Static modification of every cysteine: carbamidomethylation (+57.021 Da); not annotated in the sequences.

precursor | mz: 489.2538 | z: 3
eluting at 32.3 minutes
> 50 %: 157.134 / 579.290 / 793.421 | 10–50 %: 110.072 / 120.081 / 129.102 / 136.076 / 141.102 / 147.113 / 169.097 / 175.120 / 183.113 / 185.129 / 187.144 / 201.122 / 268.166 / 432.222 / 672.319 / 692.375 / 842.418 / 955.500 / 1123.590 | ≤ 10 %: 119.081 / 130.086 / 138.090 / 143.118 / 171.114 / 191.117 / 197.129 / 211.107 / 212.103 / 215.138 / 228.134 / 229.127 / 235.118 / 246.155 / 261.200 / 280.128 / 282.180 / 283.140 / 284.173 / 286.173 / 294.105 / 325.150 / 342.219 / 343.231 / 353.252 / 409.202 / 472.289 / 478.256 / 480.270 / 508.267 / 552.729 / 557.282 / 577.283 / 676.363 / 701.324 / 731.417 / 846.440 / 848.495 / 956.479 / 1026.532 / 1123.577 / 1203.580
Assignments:
y1	147.113
y2	284.173
y4	557.282
y5	672.319
y7	842.418
y8	955.500
y8(2+)	478.256
y9	1026.532
y10	1123.590
y1-H2O	129.102
y1-NH3	130.086
b2-H2O	211.107
b3-H2O	325.150
a2	201.122
internal PAL	282.180
internal NPA	283.140
immonium H	110.072
What it could be: {"EVNPALGIDCLHK": "99%"}
Modified residues: only the fixed ones
Chemical formula: C63H104N18O20S
Theoretical neutral mass: 1464.7395 Da
Precursor error: +0.0 ppm
Backbone bonds with an ion: 8 of 12
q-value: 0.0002
Protein's organism: Bos taurus
Measured neutral mass: 1464.740 Da
Order taken from the database: E1-N3, G7-I8, C10-L11
Probable second peptide in the scan: AITIFQER (2+), giving y1 175.120, b2 185.129, b3 286.173, y3 432.222, y4 579.290, y5 692.375, y6 793.421

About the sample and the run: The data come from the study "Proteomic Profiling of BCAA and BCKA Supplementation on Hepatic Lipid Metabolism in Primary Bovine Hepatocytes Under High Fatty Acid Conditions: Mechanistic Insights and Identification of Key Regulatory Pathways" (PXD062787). The sample is from Bos taurus. Proteins were proteolysed with trypsin. Instrument of acquisition: Q Exactive.